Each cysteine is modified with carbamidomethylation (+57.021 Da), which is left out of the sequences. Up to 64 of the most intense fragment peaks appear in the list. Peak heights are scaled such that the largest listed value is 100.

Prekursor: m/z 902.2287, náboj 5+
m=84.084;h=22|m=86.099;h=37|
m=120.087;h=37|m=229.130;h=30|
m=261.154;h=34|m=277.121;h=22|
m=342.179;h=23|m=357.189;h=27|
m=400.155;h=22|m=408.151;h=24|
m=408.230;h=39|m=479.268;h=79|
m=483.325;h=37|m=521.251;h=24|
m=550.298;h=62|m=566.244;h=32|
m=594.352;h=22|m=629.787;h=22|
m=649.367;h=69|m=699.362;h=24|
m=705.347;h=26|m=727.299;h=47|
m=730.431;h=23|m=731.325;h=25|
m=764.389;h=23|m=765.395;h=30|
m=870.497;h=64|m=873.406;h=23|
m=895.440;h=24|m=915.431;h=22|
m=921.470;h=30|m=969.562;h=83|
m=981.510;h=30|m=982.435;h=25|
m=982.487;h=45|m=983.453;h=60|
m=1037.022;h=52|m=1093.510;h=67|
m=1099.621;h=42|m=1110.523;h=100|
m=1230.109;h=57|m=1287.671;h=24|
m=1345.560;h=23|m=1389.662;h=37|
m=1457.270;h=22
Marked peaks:
  261.154 y2
  408.230 y3
  479.268 y4
  550.298 y5
  649.367 y6
  764.389 y7
  895.440 y8
  1110.523 y10
  483.325 b4
  870.497 b7
  969.562 b8
  1037.022 b18 2+
  1230.109 b21 2+
  1093.510 y10-NH3
  873.406 y15-H2O 2+
  594.352 b5-NH3
  277.121 internal FE
  86.099 Imm-L/I
Best match: KLQIQCVVEDDKVGTDMLEEQITAFEDYVQSMDVAAFNK
Match probability: 90%
Modifications: only the fixed ones
Formula: C195H308N48O68S3
Error: -4.6 ppm
Cleavages seen: 13 of 38
Protein match: Elongation factor 1-beta (EEF1B2, P24534)
Species: Homo sapiens
Order not fixed by the main ion series: K1-I4, Q5-V7, E9-L18, E19-Q21, I22-V29, Q30-S31, N38-K39

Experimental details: Sample organism: Homo sapiens. Sample details: material: induced pluripotent stem cells; strain: 32R1-P32. Protease: trypsin. Tandem mass spectra were obtained on TripleTOF 5600.